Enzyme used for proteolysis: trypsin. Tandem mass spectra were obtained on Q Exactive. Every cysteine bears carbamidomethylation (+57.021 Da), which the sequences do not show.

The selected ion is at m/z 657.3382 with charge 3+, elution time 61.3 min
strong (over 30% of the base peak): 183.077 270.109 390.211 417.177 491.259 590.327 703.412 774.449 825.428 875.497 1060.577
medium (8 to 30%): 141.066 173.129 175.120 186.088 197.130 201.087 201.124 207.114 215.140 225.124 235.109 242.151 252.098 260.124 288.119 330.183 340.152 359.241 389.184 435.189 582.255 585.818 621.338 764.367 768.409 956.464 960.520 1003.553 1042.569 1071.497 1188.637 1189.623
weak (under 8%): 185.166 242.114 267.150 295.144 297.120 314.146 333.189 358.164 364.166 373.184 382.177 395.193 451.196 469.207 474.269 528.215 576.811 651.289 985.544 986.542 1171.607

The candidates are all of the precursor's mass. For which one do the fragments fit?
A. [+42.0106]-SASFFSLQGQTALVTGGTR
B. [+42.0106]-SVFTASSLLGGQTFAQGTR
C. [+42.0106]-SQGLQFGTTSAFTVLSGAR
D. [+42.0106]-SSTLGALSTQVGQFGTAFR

Answer: A, [+42.0106]-SASFFSLQGQTALVTGGTR. The number of matched b and y ions is 16 for A, 2 for B, 3 for C and 1 for D.

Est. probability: 99%
Interpreted peaks: 175.120 y1, 333.189 y3, 390.211 y4, 491.259 y5, 590.327 y6, 703.412 y7, 774.449 y8, 875.497 y9, 1003.553 y10, 1060.577 y11, 1188.637 y12, 768.409 y15++, 201.087 b2, 288.119 b3, 435.189 b4, 582.255 b5, 373.184 y4-NH3, 985.544 y10-H2O, 1042.569 y11-H2O, 1171.607 y12-NH3, 585.818 y12-H2O++, 183.077 b2-H2O, 270.109 b3-H2O, 417.177 b4-H2O, 764.367 b7-H2O, 260.124 a3, 173.129 internal SL-CO, 186.088 internal QG, 201.124 internal SL, 207.114 internal SF-CO, 235.109 internal SF, 242.151 internal LQ, 267.150 internal FF-CO, 295.144 internal FF, 314.146 internal QGQ, 364.166 internal SFF-H2O, 382.177 internal SFF, 469.207 internal SFFS, 986.542 y10-H2O 13C
Looks chimeric with: ELDMGFFDIAR, 2+, precursor 657.32. Ions: 358.164 b3, 359.241 y3, 474.269 y4, 621.338 y5, 825.428 y7, 956.464 y8, 1071.497 y9